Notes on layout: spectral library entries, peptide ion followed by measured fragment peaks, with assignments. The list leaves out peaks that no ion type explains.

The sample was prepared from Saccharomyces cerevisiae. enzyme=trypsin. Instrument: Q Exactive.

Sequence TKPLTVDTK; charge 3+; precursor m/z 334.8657
70.066 / 44 immonium P
72.081 / 35 immonium V
74.061 / 20 y_1++
84.081 / 49 immonium K-NH3
86.097 / 100 immonium L/I
101.107 / 3 immonium K
116.071 / 3 y_2-NH3++
129.102 / 63 y_1-H2O
130.086 / 19 y_1-NH3
147.113 / 42 y_1
230.149 / 13 b_2
248.160 / 32 y_2
312.191 / 3 b_6-NH3++
363.187 / 17 y_3
462.253 / 3 y_4
563.302 / 3 y_5
Match probability: 0.99

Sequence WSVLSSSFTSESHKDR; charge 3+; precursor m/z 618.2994
159.091 / 100 immonium W
175.119 / 41 y_1
256.107 / 21 b_2-H2O
274.117 / 18 b_2
355.175 / 19 b_3-H2O
555.294 / 11 y_4
597.279 / 10 y_10++
640.801 / 8 y_11++
642.330 / 9 y_5
684.313 / 25 y_12++
740.858 / 24 y_13++
858.403 / 21 y_7
959.449 / 23 y_8
1106.516 / 7 y_9
1107.527 / 8 y_9 iso1
1193.540 / 7 y_10
Match probability: 0.99

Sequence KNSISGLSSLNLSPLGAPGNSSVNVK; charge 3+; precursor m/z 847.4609
183.112 / 3 int. SI-H2O
183.149 / 16 int. PL-CO
201.123 / 3 int. SI
211.143 / 9 int. PL
228.134 / 6 int. LN
268.165 / 16 int. PLG
298.175 / 3 int. LSP
315.165 / 5 int. NSI
339.202 / 15 int. PLGA
355.196 / 2 int. SPLG
356.155 / 3 int. PGNS
360.223 / 8 y_3
426.234 / 5 b_4-NH3
443.259 / 3 b_4
451.239 / 18 y_9++
459.291 / 3 y_4
546.325 / 5 y_5
551.296 / 3 b_11++
607.840 / 4 b_12++
620.338 / 11 y_13++
633.355 / 5 y_6
642.841 / 4 b_13-NH3++
700.397 / 10 b_7
747.398 / 4 y_7
769.421 / 2 b_8-H2O
787.427 / 6 b_8
804.420 / 8 y_8
856.452 / 5 b_9-H2O
874.466 / 6 b_9
883.454 / 4 y_9-H2O
884.448 / 8 y_9-NH3
901.471 / 100 y_9
969.530 / 3 b_10-H2O
972.510 / 12 y_10
987.540 / 8 b_10
1029.530 / 38 y_11
1101.588 / 16 b_11
1142.615 / 8 y_12
1196.660 / 3 b_12-H2O
1214.681 / 7 b_12
1222.642 / 4 y_13-NH3
1239.666 / 46 y_13
1283.694 / 8 b_13-H2O
1284.690 / 8 b_13-H2O iso1
1301.704 / 22 b_13
1326.701 / 9 y_14
1639.896 / 3 b_17
1640.892 / 3 b_17 iso1
Match probability: 0.99

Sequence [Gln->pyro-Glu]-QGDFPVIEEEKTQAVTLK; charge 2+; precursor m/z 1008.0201
147.112 / 15 y_1
169.133 / 82 int. PV-CO
197.128 / 42 int. PV
260.196 / 37 y_2
310.211 / 13 int. PVI
361.244 / 52 y_3
403.160 / 45 a_4
431.155 / 76 b_4
460.311 / 12 y_4
528.206 / 73 b_5
531.346 / 12 y_5
568.291 / 10 int. PVIEE
599.279 / 48 a_6
627.274 / 63 b_6
740.363 / 11 b_7
760.452 / 35 y_7
792.943 / 41 y_14++
1017.595 / 13 y_9
1146.630 / 33 y_10
1275.674 / 100 y_11
1388.765 / 67 y_12
1487.824 / 12 y_13
Match probability: 0.99

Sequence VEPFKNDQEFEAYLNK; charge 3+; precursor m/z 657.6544
136.075 / 31 immonium Y
147.112 / 11 y_1
201.086 / 6 int. EA
201.123 / 100 a_2
217.133 / 19 int. PF-CO
229.118 / 40 b_2
235.107 / 5 int. AY
244.129 / 7 y_2-NH3
245.127 / 11 int. PF
249.122 / 7 int. EF-CO
261.155 / 42 y_2
276.172 / 10 int. FK
277.118 / 9 int. EF
298.175 / 7 a_3
348.153 / 5 int. FEA
373.222 / 8 int. PFK
374.238 / 25 y_3
537.301 / 19 y_4
602.294 / 14 int. PFKND
608.339 / 31 y_5
719.377 / 8 y_6-H2O
730.347 / 9 int. PFKNDQ
737.378 / 25 y_6
749.857 / 8 y_12++
823.399 / 10 y_13++
863.403 / 6 y_14-NH3++
871.919 / 15 y_14++
884.449 / 19 y_7
1013.481 / 10 y_8
1141.548 / 5 y_9
1256.573 / 6 y_10
1353.600 / 6 y_11-NH3
1370.607 / 18 y_11
1498.719 / 5 y_12
Match probability: 0.99

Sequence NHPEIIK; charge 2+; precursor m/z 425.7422
70.066 / 64 immonium P
84.045 / 14 immonium E-H2O
84.081 / 41 immonium K-NH3
86.097 / 100 immonium L/I
87.056 / 3 a_1
101.107 / 3 immonium K
102.055 / 14 immonium E
110.071 / 21 immonium H
129.102 / 45 y_1-H2O
130.086 / 32 y_1-NH3
147.113 / 42 y_1
224.113 / 10 a_2
227.102 / 18 int. PE
235.082 / 50 b_2-NH3
252.108 / 49 b_2
260.196 / 4 y_2
340.186 / 31 int. PEI
368.721 / 5 y_6++
373.282 / 3 y_3
417.227 / 4 precursor-NH3++
453.270 / 5 int. PEII
478.203 / 13 b_4
574.260 / 5 b_5-NH3
591.287 / 15 b_5
599.376 / 37 y_5
Match probability: 0.99